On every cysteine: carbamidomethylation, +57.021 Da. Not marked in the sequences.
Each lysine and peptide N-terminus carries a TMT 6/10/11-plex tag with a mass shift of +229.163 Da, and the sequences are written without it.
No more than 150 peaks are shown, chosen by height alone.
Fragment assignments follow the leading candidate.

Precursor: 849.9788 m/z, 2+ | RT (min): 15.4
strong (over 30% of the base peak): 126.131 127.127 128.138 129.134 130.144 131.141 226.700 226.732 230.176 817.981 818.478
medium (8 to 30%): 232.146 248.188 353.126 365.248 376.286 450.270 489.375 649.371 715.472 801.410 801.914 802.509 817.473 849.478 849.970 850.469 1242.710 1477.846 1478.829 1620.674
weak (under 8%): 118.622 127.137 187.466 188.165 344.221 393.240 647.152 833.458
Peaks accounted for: 376.29 y1 | 489.38 y2 | 715.47 y4 | 802.51 y5 | 393.24 b1 | 450.27 b2 | 649.37 b5 | 1242.71 y11-CH4SO | 833.46 b7-CH4SO | 365.25 a1 | 817.98 p-CH4SO 2+ | 230.18 intact tag | 126.13 tag reporter | 127.13 tag reporter | 127.14 tag reporter | 128.14 tag reporter | 129.13 tag reporter | 130.14 tag reporter | 131.14 tag reporter | 818.48 p-CH4SO 2+ 13C
Matches: {"YGGAAM[Oxidation]TSPELK": "very high"}
Precursor mass error: +21.6 ppm; Explained intensity: 67%; Backbone bonds with an ion: 7 of 11; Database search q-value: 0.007; Precursor neutral mass: 1697.943 Da

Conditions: Organism of origin: Arabidopsis thaliana. Recorded for this sample: material: whole seedlings. For digestion, trypsin was used. MS instrument: Q Exactive | fragmentation: HCD.